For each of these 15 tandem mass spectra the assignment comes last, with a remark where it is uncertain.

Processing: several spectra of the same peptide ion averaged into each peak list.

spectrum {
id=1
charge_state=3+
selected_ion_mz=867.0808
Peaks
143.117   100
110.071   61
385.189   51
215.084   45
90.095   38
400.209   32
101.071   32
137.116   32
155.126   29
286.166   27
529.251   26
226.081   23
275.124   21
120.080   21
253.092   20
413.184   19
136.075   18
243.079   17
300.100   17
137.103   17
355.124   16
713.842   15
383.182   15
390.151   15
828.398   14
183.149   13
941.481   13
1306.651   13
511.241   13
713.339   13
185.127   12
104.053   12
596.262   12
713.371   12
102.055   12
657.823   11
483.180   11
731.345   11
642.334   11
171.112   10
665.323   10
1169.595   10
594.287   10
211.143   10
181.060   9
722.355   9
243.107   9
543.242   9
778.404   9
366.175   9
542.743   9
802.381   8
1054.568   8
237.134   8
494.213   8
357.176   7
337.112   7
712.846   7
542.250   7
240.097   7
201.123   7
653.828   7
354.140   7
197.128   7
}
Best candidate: C(pyrocam)VGIQNEQLVHHDIIDAIENMK(pyrocam) (possible, 60%)
Annotated peaks: 243.079 (b2 +C(pyrocam)V), 300.100 (b3 +G), 413.184 (b4 +I), 543.242 (y4-18), 215.084 (a2), 385.189 (a4), 101.071 (Imm-Q), 102.055 (Imm-E), 104.053 (Imm-M), 110.071 (Imm-H)

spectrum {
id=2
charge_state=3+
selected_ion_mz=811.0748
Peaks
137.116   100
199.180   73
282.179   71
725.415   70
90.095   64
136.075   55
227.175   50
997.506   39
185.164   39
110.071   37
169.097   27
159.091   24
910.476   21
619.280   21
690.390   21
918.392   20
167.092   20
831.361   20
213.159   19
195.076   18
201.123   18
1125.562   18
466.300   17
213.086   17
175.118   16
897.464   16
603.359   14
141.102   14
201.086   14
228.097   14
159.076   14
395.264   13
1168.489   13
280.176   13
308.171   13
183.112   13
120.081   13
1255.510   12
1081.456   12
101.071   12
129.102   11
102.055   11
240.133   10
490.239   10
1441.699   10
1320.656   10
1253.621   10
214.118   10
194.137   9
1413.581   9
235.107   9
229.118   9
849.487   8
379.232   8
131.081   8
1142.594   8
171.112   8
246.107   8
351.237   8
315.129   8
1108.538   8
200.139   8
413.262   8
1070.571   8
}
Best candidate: LLVN(deam)TGSLAESTQQ(deam)SGYSHAIPR (unlikely, 20%) or LLVNTGSLAESTQ(deam)Q(deam)SGYSHAIPR (unlikely, 15%) or LLVN(deam)TGSLAESTQ(deam)QSGYSHAIPR (unlikely, 15%)
Too few site-determining ions to place the modification firmly.
Annotated peaks (top candidate): 175.118 (y1 +R), 227.175 (b2 +LL), 199.180 (a2), 101.071 (Imm-Q), 102.055 (Imm-E), 110.071 (Imm-H), 136.075 (Imm-Y)

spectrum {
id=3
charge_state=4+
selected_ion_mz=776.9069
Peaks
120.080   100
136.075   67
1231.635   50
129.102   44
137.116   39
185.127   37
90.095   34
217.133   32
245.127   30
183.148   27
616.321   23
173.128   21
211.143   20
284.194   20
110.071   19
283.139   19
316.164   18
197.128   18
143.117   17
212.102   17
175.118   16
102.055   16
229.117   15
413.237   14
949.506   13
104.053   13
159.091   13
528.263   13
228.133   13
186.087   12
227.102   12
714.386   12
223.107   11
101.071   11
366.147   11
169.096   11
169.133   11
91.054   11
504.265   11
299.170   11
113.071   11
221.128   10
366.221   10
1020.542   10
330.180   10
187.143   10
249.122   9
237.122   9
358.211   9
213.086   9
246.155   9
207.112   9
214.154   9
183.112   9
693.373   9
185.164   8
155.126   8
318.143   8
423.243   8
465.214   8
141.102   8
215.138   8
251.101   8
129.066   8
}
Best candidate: LPFAYAKDGISYTFSIVPNALGK(+8)DDEVR(+10) (probable, 90%)
Annotated peaks: 185.127 (y1 +R(+10)), 284.194 (y2 +V), 413.237 (y3 +E), 528.263 (y4 +D), 949.506 (y8), 1020.542 (y9 +A), 1231.635 (y11 +PN), 616.321 (y11^2+), 211.143 (b2 +LP), 358.211 (b3 +F), 183.148 (a2), 283.139 (int PNA), 299.170 (int NAL), 316.164 (int PFA), 102.055 (Imm-E), 120.080 (Imm-F), 136.075 (Imm-Y)

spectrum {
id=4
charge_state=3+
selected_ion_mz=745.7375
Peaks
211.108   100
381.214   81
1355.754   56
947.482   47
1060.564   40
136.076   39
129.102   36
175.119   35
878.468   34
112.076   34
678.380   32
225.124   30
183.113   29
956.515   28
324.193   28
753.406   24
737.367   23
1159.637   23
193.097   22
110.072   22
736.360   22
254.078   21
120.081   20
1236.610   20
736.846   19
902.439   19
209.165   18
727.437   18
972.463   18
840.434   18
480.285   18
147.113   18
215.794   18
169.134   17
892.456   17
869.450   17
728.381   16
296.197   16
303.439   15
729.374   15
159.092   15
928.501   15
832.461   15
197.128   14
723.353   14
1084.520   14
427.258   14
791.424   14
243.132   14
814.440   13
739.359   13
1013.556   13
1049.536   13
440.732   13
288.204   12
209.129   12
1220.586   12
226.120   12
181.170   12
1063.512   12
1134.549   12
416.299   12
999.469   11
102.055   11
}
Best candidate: (ac)-PAIGVGAGNTPVVIDETADIKR (confident, 99%)
Annotated peaks: 175.119 (y1 +R), 416.299 (y3 +IK), 832.461 (y7), 947.482 (y8 +D), 1060.564 (y9 +I), 1159.637 (y10 +V), 1355.754 (y12 +PV), 678.380 (y12^2+), 814.440 (y15^2+ +GNT), 878.468 (y17^2+ +GA), 956.515 (y19^2+ +GV), 211.108 (b2 +(ac)-PA), 324.193 (b3 +I), 381.214 (b4 +G), 480.285 (b5 +V), 193.097 (b2-18), 112.076 (a1), 183.113 (a2), 296.197 (a3), 169.134 (int PV-28), 197.128 (int PV), 427.258 (int VVID), 102.055 (Imm-E)

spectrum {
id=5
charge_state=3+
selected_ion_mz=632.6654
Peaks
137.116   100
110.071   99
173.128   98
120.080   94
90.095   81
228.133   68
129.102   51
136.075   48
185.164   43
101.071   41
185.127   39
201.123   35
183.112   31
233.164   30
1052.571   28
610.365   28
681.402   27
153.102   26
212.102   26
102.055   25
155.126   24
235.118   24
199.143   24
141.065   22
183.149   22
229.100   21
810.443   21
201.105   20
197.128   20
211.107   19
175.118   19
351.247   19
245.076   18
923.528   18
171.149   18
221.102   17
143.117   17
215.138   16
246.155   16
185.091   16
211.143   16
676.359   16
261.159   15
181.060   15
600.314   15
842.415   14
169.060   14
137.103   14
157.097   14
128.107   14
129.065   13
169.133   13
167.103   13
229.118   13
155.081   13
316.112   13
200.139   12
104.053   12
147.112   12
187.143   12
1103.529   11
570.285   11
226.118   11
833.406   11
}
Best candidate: VVIVGC(cam)GAQGLNQGLNMR(+10) (possible, 60%) or TVASEGNVARFTQRFGR (unlikely, 10%)
Different peptides fit this precursor.
Annotated peaks (top candidate): 185.127 (y1 +R(+10)), 600.314 (y5), 842.415 (y7 +NQ), 199.143 (b2 +VV), 171.149 (a2), 101.071 (Imm-Q), 104.053 (Imm-M)

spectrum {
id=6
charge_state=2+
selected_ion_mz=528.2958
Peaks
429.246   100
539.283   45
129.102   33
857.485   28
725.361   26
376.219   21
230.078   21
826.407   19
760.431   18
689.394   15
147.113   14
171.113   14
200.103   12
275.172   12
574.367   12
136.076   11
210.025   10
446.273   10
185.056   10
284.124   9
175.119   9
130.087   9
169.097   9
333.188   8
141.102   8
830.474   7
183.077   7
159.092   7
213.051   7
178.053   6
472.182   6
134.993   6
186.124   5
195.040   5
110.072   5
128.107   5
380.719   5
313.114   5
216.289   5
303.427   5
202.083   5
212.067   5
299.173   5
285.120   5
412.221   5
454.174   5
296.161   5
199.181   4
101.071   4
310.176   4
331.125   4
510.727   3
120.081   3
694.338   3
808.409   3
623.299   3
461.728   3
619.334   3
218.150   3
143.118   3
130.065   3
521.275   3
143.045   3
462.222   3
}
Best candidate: (fo)-GIPADKISAR (confident, 99%)
Annotated peaks: 175.119 (y1 +R), 333.188 (y3 +SA), 446.273 (y4 +I), 574.367 (y5 +K), 689.394 (y6 +D), 760.431 (y7 +A), 380.719 (y7^2+), 857.485 (y8 +P), 429.246 (y8^2+), 296.161 (b3 +(fo)-GIP), 171.113 (a2), 284.124 (int PAD), 412.221 (int PADK)

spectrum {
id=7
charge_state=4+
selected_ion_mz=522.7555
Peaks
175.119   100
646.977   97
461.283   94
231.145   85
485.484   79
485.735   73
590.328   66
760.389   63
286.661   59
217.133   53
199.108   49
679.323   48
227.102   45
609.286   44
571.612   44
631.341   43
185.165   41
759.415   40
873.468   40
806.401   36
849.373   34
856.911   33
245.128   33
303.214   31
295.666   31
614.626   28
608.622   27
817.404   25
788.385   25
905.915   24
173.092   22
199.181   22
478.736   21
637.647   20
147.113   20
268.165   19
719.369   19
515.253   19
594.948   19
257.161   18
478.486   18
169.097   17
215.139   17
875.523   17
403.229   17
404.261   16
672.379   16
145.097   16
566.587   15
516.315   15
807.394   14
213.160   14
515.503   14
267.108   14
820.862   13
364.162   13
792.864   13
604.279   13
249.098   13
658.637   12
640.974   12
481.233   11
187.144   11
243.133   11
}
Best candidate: FPEHCGIGIKPCSEEGTKR (probable, 90%)
Annotated peaks: 175.119 (y1 +R), 303.214 (y2 +K), 404.261 (y3 +T), 461.283 (y4 +G), 231.145 (y4^2+), 590.328 (y5 +E), 295.666 (y5^2+), 719.369 (y6 +E), 806.401 (y7 +S), 245.128 (b2 +FP), 286.661 (y5-18^2+), 788.385 (y7-18), 217.133 (a2), 364.162 (int PEH), 807.394 (y7 isotope)

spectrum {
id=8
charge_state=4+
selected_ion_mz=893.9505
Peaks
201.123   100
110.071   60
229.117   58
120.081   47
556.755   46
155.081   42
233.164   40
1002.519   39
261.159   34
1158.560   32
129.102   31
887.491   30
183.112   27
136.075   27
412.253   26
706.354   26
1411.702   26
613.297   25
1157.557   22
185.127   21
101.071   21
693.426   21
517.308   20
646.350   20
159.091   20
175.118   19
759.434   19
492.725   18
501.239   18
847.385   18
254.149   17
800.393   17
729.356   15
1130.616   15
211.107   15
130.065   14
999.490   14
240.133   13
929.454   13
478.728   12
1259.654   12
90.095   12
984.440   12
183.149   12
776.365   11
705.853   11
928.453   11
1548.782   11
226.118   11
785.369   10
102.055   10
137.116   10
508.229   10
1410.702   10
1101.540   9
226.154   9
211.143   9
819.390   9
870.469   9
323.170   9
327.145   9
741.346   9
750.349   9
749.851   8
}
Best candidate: EVLPPQHNC(cam)LHQ(deam)LWSALSTTEKDQLEQITR (unlikely, 30%) or EVLPPQHN(deam)C(cam)LHQLWSALSTTEKDQLEQITR (unlikely, 30%) or EVLPPQ(deam)HNC(cam)LHQLWSALSTTEKDQLEQITR (unlikely, 30%)
Too few site-determining ions to place the modification firmly.
Annotated peaks (top candidate): 175.118 (y1 +R), 517.308 (y4 +QIT), 646.350 (y5 +E), 759.434 (y6 +L), 887.491 (y7 +Q), 1002.519 (y8 +D), 1130.616 (y9 +K), 1259.654 (y10 +E), 1548.782 (y13 +STT), 229.117 (b2 +EV), 1157.557 (b20^2+), 870.469 (y7-17), 211.107 (b2-18), 102.055 (a1), 201.123 (a2), 323.170 (int PPQ), 101.071 (Imm-Q), 110.071 (Imm-H), 159.091 (Imm-W)

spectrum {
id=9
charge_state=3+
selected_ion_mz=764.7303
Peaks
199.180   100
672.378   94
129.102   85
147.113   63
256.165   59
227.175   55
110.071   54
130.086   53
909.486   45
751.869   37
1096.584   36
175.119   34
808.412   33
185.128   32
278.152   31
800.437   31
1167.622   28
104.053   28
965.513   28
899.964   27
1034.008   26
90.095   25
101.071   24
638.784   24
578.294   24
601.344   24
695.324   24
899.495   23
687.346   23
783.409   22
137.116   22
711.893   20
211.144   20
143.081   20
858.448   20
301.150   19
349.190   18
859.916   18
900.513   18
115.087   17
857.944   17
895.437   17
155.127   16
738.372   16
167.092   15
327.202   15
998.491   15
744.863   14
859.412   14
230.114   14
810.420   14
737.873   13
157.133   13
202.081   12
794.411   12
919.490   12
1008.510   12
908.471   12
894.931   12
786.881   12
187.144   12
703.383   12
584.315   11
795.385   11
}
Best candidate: LLASEK(cam)DRHEHELVTQAMK (unlikely, 30%) or LLASEKDRHEH(cam)ELVTQAMK (unlikely, 25%) or LLASEKDRH(cam)EHELVTQAMK (unlikely, 25%) or LLASE(cam)KDRHEHELVTQAMK (unlikely, 5%)
Too few site-determining ions to place the modification firmly.
Annotated peaks (top candidate): 147.113 (y1 +K), 278.152 (y2 +M), 349.190 (y3 +A), 578.294 (y5 +TQ), 919.490 (y8 +ELV), 227.175 (b2 +LL), 687.346 (b11^2+), 751.869 (b12^2+ +E), 808.412 (b13^2+ +L), 857.944 (b14^2+ +V), 908.471 (b15^2+ +T), 129.102 (y1-18), 130.086 (y1-17), 199.180 (a2), 301.150 (int TQA), 101.071 (Imm-Q), 104.053 (Imm-M), 110.071 (Imm-H), 858.448 (b14^2+ isotope)

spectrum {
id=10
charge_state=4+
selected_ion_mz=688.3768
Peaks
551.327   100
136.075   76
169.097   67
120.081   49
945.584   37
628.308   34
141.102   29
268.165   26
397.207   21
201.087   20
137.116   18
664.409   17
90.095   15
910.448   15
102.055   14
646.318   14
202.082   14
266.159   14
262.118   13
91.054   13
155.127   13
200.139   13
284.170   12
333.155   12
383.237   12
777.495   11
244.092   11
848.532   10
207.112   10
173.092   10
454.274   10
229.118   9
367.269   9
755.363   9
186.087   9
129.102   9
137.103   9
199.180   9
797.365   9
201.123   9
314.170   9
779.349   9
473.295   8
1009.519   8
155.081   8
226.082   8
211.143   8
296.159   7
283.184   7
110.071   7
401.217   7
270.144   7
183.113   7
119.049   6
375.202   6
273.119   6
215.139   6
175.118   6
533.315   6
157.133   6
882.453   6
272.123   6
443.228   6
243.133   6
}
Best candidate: EALFNAIAAYASNIENLPALLPAVEK(+8) (probable, 90%)
Annotated peaks: 155.127 (y1 +K(+8)), 284.170 (y2 +E), 383.237 (y3 +V), 454.274 (y4 +A), 551.327 (y5 +P), 664.409 (y6 +L), 777.495 (y7 +L), 848.532 (y8 +A), 945.584 (y9 +P), 473.295 (y9^2+), 201.087 (b2 +EA), 314.170 (b3 +L), 646.318 (b6 +FNA), 137.116 (y1-18), 266.159 (y2-18), 533.315 (y5-18), 296.159 (b3-18), 443.228 (b4-18), 628.308 (b6-18), 102.055 (a1), 173.092 (a2), 141.102 (int PA-28), 169.097 (int PA), 186.087 (int NA), 201.123 (int VE-28), 202.082 (int SN), 211.143 (int LP), 215.139 (int IE-28), 226.082 (int EN-18), 229.118 (int VE), 243.133 (int IE), 244.092 (int EN), 262.118 (int FN), 268.165 (int PAV), 273.119 (int ASN), 333.155 (int FNA), 375.202 (int LFN), 397.207 (int PAVE), 120.081 (Imm-F), 136.075 (Imm-Y)

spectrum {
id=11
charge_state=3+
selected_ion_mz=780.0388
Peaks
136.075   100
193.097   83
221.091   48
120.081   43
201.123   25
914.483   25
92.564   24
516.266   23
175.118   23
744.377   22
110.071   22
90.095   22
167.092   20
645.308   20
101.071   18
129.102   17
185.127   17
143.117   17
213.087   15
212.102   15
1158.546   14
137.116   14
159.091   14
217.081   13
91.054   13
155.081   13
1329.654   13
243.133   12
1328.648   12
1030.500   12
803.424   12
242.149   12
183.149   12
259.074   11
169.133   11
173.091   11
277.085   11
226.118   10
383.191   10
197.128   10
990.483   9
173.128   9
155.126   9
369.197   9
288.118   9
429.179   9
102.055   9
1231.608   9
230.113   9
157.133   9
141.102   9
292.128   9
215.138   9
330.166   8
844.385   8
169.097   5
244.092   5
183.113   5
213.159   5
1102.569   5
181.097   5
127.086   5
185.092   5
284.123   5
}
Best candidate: GYATDIEM(ox)IGIEDGIVEFH(cam)R (confident, 99%)
Annotated peaks: 175.118 (y1 +R), 369.197 (y2 +H(cam)), 516.266 (y3 +F), 645.308 (y4 +E), 744.377 (y5 +V), 914.483 (y7 +GI), 1158.546 (y9 +ED), 1328.648 (y11 +GI), 221.091 (b2 +GY), 292.128 (b3 +A), 193.097 (a2), 155.081 (int AT-18), 173.091 (int AT), 213.159 (int IV), 215.138 (int IE-28), 217.081 (int TD), 243.133 (int IE), 259.074 (int EM(ox)-18), 277.085 (int EM(ox)), 288.118 (int ATD), 330.166 (int TDI), 102.055 (Imm-E), 110.071 (Imm-H), 120.081 (Imm-F), 136.075 (Imm-Y), 1329.654 (y11 isotope)

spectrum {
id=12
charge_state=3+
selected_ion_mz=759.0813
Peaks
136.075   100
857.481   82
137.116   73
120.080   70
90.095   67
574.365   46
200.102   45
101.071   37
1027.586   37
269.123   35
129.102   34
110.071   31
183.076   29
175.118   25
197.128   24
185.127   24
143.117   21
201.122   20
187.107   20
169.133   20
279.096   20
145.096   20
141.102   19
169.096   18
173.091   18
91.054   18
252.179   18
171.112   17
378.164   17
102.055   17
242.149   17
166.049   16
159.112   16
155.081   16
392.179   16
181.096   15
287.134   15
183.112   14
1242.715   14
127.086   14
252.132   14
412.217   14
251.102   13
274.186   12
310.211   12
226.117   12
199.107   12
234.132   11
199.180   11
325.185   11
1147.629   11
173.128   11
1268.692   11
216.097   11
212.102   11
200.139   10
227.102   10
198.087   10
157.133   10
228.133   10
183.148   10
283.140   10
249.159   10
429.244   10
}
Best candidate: AQSVVD(co2)YLISKGIPADKISAR (probable, 90%)
Annotated peaks: 175.118 (y1 +R), 574.365 (y5), 857.481 (y8 +PAD), 429.244 (y8^2+), 1027.586 (y10 +GI), 1242.715 (y12 +SK), 200.102 (b2 +AQ), 287.134 (b3 +S), 183.076 (b2-17), 269.123 (b3-18), 412.217 (int PADK), 101.071 (Imm-Q), 136.075 (Imm-Y)

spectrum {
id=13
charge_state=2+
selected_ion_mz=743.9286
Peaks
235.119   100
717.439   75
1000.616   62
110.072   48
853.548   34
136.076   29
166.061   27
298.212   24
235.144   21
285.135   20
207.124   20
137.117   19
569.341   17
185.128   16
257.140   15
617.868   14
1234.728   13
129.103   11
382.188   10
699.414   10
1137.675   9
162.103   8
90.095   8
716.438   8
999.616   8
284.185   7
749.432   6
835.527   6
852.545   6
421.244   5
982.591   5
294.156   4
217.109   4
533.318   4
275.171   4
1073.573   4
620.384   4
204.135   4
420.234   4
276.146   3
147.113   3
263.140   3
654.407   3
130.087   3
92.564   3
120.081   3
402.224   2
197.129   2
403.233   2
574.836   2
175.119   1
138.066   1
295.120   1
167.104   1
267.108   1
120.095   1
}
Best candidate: YVPHFK(+8)PGK(+8)ELR (possible, 60%)
Annotated peaks: 175.119 (y1 +R), 263.140 (b2 +YV), 235.144 (a2), 110.072 (Imm-H), 120.081 (Imm-F), 136.076 (Imm-Y)

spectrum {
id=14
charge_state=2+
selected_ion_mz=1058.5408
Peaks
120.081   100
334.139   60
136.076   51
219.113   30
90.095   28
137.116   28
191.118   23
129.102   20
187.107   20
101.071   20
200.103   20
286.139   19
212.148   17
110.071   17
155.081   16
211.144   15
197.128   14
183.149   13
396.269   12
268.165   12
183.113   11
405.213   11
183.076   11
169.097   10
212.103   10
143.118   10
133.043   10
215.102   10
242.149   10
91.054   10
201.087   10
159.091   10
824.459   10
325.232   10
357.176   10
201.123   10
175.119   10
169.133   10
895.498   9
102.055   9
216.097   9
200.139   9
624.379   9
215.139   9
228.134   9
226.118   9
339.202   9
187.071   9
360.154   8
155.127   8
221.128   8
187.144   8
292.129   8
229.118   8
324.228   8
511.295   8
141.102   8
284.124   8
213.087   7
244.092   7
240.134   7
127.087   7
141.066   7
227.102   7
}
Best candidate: FADVAC(cam)AGPLLAAE(cam)LD(cam)ALGK (possible, 50%)
Annotated peaks: 219.113 (b2 +FA), 334.139 (b3 +D), 129.102 (y1-18), 187.107 (y2-17), 191.118 (a2), 226.118 (int AGP), 242.149 (int ALG), 268.165 (int GPL), 286.139 (int ADV), 324.228 (int PLL), 339.202 (int AGPL), 357.176 (int LD(cam)A), 120.081 (Imm-F), 133.043 (Imm-C(cam))

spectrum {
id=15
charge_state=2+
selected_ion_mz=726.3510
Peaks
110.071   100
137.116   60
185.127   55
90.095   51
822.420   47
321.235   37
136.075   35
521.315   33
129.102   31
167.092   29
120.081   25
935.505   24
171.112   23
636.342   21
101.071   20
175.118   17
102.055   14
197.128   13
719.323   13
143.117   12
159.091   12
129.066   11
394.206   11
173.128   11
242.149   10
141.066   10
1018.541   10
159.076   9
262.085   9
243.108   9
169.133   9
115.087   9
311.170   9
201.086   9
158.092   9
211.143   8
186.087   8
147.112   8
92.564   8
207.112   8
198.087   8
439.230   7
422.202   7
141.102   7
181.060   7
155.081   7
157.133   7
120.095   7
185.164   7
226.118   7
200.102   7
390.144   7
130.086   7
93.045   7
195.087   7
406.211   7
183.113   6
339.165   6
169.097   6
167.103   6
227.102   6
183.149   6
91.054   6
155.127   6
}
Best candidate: IGANM(ox)IWDAEK(ox)R(ox) (possible, 55%)
Annotated peaks: 171.112 (b2 +IG), 242.149 (b3 +A), 339.165 (b4-17), 439.230 (b5-64), 143.117 (a2), 102.055 (Imm-E), 159.091 (Imm-W)

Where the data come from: The biological source of the sample is Escherichia coli. Dissociation method: HCD.